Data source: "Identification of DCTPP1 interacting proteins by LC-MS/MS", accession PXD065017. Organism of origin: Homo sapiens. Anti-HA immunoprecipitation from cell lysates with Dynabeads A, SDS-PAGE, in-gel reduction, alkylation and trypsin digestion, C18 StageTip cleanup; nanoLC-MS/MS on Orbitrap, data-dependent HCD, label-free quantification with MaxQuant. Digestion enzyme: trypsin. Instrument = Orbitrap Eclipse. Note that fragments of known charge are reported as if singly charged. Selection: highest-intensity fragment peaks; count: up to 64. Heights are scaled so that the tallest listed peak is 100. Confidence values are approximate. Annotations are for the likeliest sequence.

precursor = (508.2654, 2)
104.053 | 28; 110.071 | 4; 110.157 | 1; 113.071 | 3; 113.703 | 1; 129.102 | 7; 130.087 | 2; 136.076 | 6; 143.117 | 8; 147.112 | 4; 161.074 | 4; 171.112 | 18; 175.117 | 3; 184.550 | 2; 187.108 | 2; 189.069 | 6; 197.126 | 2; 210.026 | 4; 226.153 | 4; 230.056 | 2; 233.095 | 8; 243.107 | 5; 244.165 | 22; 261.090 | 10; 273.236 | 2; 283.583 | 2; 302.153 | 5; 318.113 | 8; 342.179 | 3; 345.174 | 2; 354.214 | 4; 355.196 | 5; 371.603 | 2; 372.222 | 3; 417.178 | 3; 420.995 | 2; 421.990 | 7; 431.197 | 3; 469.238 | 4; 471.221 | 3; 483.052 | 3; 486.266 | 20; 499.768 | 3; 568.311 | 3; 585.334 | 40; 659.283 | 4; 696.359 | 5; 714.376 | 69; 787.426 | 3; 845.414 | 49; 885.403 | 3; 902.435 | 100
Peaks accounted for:
  104.05 imm(M)
  129.10 y1-H2O
  130.09 y1-NH3
  143.12 a2
  147.11 y1
  161.07 int(GM-CO)
  171.11 b2
  189.07 int(GM)
  226.15 y2-H2O
  233.10 int(ME-CO)
  243.11 int(NQ)
  244.17 y2
  261.09 int(ME)
  302.15 b3
  318.11 int(GME)
  354.21 y3-H2O
  355.20 y3-NH3
  372.22 y3
  417.18 int(GMEV)
  431.20 b4
  469.24 y4-NH3
  471.22 int(EVNQ)
  486.27 y4
  568.31 y5-NH3
  585.33 y5
  696.36 y6-H2O
  714.38 y6
  845.41 y7
  885.40 y8-NH3
  902.44 y8
Proposed peptide: LGMEVNQPK
How sure: secure, 99%
Mods: none | Elemental formula: C43H74N12O14S | Bonds covered: 8 of 8 | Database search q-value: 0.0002 | Source protein: Regulator of nonsense transcripts 2 (UPF2, Q9HAU5) | Position in protein: 855-863 | Measured neutral mass: 1014.516 Da